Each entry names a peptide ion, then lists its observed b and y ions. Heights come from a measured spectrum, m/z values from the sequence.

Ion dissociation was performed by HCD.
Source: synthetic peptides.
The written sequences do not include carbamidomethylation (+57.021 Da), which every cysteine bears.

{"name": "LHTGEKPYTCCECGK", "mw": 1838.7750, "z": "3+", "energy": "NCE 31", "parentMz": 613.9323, "mz_values": [147.113, 204.134, 251.150, 352.198, 364.165, 382.208, 407.138, 457.662, 463.740, 493.208, 538.262, 587.720, 594.279, 651.767, 653.238, 666.357, 674.295, 716.289, 738.816, 744.799, 795.323, 813.269, 863.853, 914.316, 1077.380, 1174.433, 1302.528], "intensity_values": [60, 110, 999, 90, 160, 20, 10, 20, 20, 50, 40, 140, 20, 140, 90, 30, 10, 20, 10, 160, 789, 130, 40, 170, 70, 410, 10], "label": ["y1", "y2", "b2", "b3", "y3", "b7^2+", "y6^2+", "y7^2+", "b8^2+", "y4", "b5", "y9^2+", "b10^2+", "y10^2+", "y5", "b6", "b11^2+", "y11^2+", "b12^2+", "y12^2+", "y13^2+", "y6", "y14^2+", "y7", "y8", "y9", "y10"]}

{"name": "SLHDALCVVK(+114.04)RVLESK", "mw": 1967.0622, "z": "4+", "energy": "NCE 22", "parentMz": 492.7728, "mz_values": [147.113, 201.123, 234.145, 319.169, 338.182, 358.221, 366.224, 391.243, 399.184, 444.587, 448.718, 453.209, 476.271, 482.282, 487.293, 498.253, 505.961, 524.246, 535.968, 536.827, 544.303, 578.982, 586.362, 589.989, 607.993, 637.330, 666.377, 722.919, 797.361, 896.429], "intensity_values": [10, 60, 120, 90, 20, 40, 50, 110, 210, 220, 100, 30, 20, 70, 210, 20, 20, 190, 10, 809, 50, 130, 999, 310, 20, 270, 749, 20, 140, 40], "label": ["y1", "b2", "y2", "b6^2+", "b3", "y8^3+", "y6^2+", "y9^3+", "b7^2+", "y10^3+", "b8^2+", "b4", "y4", "y11^3+", "y7^2+", "b9^2+", "y12^3+", "b5", "b13^3+", "y8^2+", "y13^3+", "b14^3+", "y9^2+", "y14^3+", "b15^3+", "b6", "y10^2+", "y11^2+", "b7", "b8"]}

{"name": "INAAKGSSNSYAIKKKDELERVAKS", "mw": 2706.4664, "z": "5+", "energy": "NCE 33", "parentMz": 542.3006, "mz_values": [106.050, 228.134, 234.145, 299.171, 466.264, 477.616, 515.310, 523.777, 538.989, 587.825, 593.344, 622.355, 651.872, 689.394, 715.920, 718.390, 737.397, 772.462, 780.096, 803.775, 807.981, 889.512, 931.521, 933.028, 1033.566, 1046.548, 1174.643, 1302.738], "intensity_values": [743, 563, 154, 128, 256, 179, 102, 102, 333, 384, 435, 410, 487, 333, 589, 230, 999, 410, 307, 154, 640, 179, 154, 205, 102, 205, 128, 77], "label": ["y1", "b2", "y2", "b3", "y8^2+", "y12^3+", "y13^3+", "y9^2+", "y14^3+", "y10^2+", "y15^3+", "y16^3+", "y11^2+", "y6", "y12^2+", "y19^3+", "y20^3+", "y13^2+", "y21^3+", "y22^3+", "y14^2+", "y15^2+", "y8", "y16^2+", "y18^2+", "y9", "y10", "y11"]}

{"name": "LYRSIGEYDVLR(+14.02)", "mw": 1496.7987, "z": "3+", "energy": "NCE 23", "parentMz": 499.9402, "mz_values": [189.135, 277.155, 302.219, 317.190, 340.192, 401.287, 410.222, 491.753, 516.314, 520.288, 549.267, 611.333, 633.372, 679.377, 690.393, 692.865, 808.420, 819.436, 865.441, 982.499, 1097.526], "intensity_values": [80, 30, 450, 20, 450, 430, 270, 120, 999, 40, 180, 310, 230, 579, 190, 659, 80, 889, 150, 70, 100], "label": ["y1", "b2", "y2", "b5^2+", "y5^2+", "y3", "b7^2+", "b8^2+", "y4", "b4", "b9^2+", "y10^2+", "b5", "y5", "b6", "y11^2+", "y6", "b7", "y7", "b8", "b9"]}

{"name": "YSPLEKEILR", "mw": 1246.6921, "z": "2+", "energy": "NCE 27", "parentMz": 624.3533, "mz_values": [175.119, 251.103, 401.287, 450.779, 499.306, 530.330, 542.822, 658.425, 787.467, 900.551, 997.604], "intensity_values": [20, 50, 10, 10, 999, 30, 160, 60, 70, 30, 120], "label": ["y1", "b2", "y3", "y7^2+", "y8^2+", "y4", "y9^2+", "y5", "y6", "y7", "y8"]}

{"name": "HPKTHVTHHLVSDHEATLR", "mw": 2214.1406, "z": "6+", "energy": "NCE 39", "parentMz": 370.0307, "mz_values": [175.119, 235.119, 288.203, 363.698, 389.251, 401.222, 460.288, 464.262, 469.751, 538.281, 589.330, 801.437], "intensity_values": [999, 285, 619, 48, 95, 48, 143, 48, 190, 95, 143, 48], "label": ["y1", "b2", "y2", "y6^2+", "y3", "b7^2+", "y4", "b4", "b8^2+", "b9^2+", "y5", "b7"]}

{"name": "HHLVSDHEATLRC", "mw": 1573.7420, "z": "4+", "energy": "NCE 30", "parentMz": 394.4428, "mz_values": [138.066, 179.048, 244.142, 275.125, 319.151, 335.150, 345.172, 388.209, 413.701, 414.207, 443.714, 448.234, 478.223, 501.227, 513.741, 544.743, 549.281, 594.277, 620.318, 689.337, 749.361], "intensity_values": [100, 100, 30, 999, 90, 200, 70, 450, 150, 90, 320, 230, 100, 70, 40, 360, 430, 130, 619, 180, 380], "label": ["b2^2+", "y1", "b4^2+", "b2", "b8^3+", "y2", "b6^2+", "b3", "b7^2+", "b11^3+", "y7^2+", "y3", "b8^2+", "y8^2+", "b9^2+", "y9^2+", "y4", "y10^2+", "y5", "b6", "y6"]}

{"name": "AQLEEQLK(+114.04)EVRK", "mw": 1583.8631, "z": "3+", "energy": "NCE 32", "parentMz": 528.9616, "mz_values": [147.113, 200.103, 303.214, 313.187, 387.235, 402.282, 443.777, 507.806, 531.325, 572.328, 636.849, 641.836, 693.391, 757.420, 773.463, 886.547, 1014.605, 1143.648, 1272.691], "intensity_values": [30, 470, 110, 30, 40, 120, 50, 90, 210, 280, 420, 10, 999, 20, 250, 170, 90, 80, 20], "label": ["y1", "b2", "y2", "b3", "y5^2+", "y3", "y6^2+", "y7^2+", "y4", "y8^2+", "y9^2+", "b10^2+", "y10^2+", "y11^2+", "y5", "y6", "y7", "y8", "y9"]}

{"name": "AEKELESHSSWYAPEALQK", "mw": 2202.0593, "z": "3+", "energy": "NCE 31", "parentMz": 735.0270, "mz_values": [147.113, 201.087, 275.171, 329.182, 343.198, 388.255, 458.225, 459.293, 462.725, 506.241, 549.757, 571.309, 642.796, 685.388, 700.351, 708.849, 724.328, 752.365, 756.425, 759.847, 787.383, 808.373, 816.886, 872.894, 873.428, 908.413, 919.488, 924.442, 937.950, 1001.997, 1098.506, 1105.568, 1192.600, 1279.632], "intensity_values": [200, 260, 170, 60, 190, 90, 140, 170, 210, 110, 90, 120, 140, 999, 80, 70, 140, 90, 569, 150, 80, 70, 90, 90, 300, 110, 500, 60, 290, 230, 80, 170, 190, 130], "label": ["y1", "b2", "y2", "b3", "y6^2+", "y3", "b4", "y4", "b8^2+", "b9^2+", "b10^2+", "b5", "b11^2+", "y6", "b6", "y12^2+", "b12^2+", "y13^2+", "y7", "b13^2+", "b7", "b14^2+", "y14^2+", "b15^2+", "y15^2+", "b16^2+", "y8", "b8", "y16^2+", "y17^2+", "b10", "y9", "y10", "y11"]}

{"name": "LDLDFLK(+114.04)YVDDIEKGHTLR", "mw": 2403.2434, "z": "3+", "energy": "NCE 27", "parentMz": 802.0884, "mz_values": [175.119, 229.118, 342.202, 356.217, 389.251, 420.738, 457.229, 477.280, 526.310, 534.793, 583.331, 592.307, 604.298, 641.841, 711.426, 717.382, 723.373, 840.469, 844.442, 900.984, 953.553, 959.520, 974.518, 1032.031, 1088.573, 1122.583, 1146.087, 1183.607, 1445.738], "intensity_values": [110, 390, 90, 70, 50, 50, 240, 90, 30, 230, 240, 140, 190, 190, 100, 110, 689, 100, 999, 799, 60, 120, 719, 909, 450, 80, 220, 90, 70], "label": ["y1", "b2", "b3", "y6^2+", "y3", "y7^2+", "b4", "y8^2+", "y4", "y9^2+", "y5", "y10^2+", "b5", "y11^2+", "y6", "b6", "y12^2+", "y7", "y13^2+", "y14^2+", "y8", "b7", "y15^2+", "y16^2+", "y17^2+", "b8", "y18^2+", "y10", "y12"]}

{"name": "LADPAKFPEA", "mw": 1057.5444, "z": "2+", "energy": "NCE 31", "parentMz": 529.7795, "mz_values": [185.128, 300.155, 316.150, 380.205, 437.719, 463.219, 468.245, 591.314, 662.351, 743.409, 759.404, 874.430, 945.468, 969.504], "intensity_values": [899, 609, 539, 749, 40, 370, 30, 200, 210, 180, 999, 240, 110, 50], "label": ["b2", "b3", "y3", "y7^2+", "y8^2+", "y4", "b5", "y5", "y6", "b7", "y7", "y8", "y9", "b9"]}

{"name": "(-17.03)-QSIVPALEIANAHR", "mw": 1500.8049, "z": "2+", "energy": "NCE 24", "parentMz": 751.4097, "mz_values": [175.119, 312.155, 411.224, 462.257, 497.258, 508.277, 546.301, 568.295, 579.314, 595.836, 681.379, 692.398, 810.422, 821.440, 923.506, 994.543, 1091.596, 1190.642], "intensity_values": [30, 80, 250, 10, 30, 20, 999, 70, 60, 70, 70, 30, 120, 10, 70, 30, 539, 10], "label": ["y1", "b3", "b4", "y8^2+", "y4", "b5", "y10^2+", "y5", "b6", "y11^2+", "y6", "b7", "y7", "b8", "y8", "y9", "y10", "b12"]}

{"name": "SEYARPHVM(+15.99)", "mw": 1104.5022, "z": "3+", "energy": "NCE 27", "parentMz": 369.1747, "mz_values": [166.053, 217.082, 265.122, 328.171, 363.689, 402.181, 421.201, 445.221, 499.233, 509.742, 655.334, 726.372, 841.395], "intensity_values": [320, 180, 260, 20, 140, 20, 40, 999, 100, 290, 50, 120, 30], "label": ["y1", "b2", "y2", "y5^2+", "y6^2+", "y3", "b7^2+", "y7^2+", "y4", "y8^2+", "y5", "y6", "b7"]}